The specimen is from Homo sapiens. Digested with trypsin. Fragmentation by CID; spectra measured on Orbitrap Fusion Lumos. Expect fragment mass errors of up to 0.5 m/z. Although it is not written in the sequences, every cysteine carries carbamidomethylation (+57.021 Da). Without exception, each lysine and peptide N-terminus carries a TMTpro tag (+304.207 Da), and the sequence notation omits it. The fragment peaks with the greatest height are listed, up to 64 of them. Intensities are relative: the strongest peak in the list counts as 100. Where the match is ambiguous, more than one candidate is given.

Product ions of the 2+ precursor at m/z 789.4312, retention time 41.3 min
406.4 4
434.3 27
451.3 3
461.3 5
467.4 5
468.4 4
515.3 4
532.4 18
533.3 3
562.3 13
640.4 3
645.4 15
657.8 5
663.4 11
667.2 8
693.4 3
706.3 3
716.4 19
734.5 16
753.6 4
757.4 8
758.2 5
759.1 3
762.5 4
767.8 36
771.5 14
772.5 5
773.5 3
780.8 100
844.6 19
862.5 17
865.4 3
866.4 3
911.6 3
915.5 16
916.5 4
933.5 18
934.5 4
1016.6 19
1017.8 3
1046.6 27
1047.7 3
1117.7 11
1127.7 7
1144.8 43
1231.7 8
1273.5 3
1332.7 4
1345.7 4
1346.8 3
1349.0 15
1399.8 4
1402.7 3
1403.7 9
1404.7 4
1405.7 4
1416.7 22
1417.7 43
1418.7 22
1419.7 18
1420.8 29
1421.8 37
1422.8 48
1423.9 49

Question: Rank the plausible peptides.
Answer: EQTAQAIANTAR (0.99)

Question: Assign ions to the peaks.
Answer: 406.4 -> a1, 434.3 -> b1, 461.3 -> y4, 515.3 -> y5-NH3, 532.4 -> y5, 533.3 -> y5 M+1, 562.3 -> b2, 645.4 -> b3-H2O or y6, 663.4 -> b3, 716.4 -> y7 or b4-H2O, 734.5 -> b4, 780.8 -> parent-H2O(2+), 844.6 -> y8 or b5-H2O, 862.5 -> b5, 915.5 -> y9 or b6-H2O, 933.5 -> b6, 934.5 -> b6 M+1, 1016.6 -> y10, 1046.6 -> b7, 1047.7 -> b7 M+1, 1117.7 -> b8, 1144.8 -> y11, 1231.7 -> b9, 1332.7 -> b10, 1403.7 -> b11, 1404.7 -> b11 M+1

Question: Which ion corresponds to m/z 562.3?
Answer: The ion observed at m/z 562.3 is b2. It represents the first 2 residues (EQ), charge 1+.

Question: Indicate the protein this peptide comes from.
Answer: Ubiquitin carboxyl-terminal hydrolase 28 (USP28, Q96RU2), residues 744 to 755.

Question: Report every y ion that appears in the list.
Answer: y4, y5, y10 and y11.

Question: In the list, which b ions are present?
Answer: b1, b2, b3, b4, b5, b6, b7, b8, b9, b10 and b11.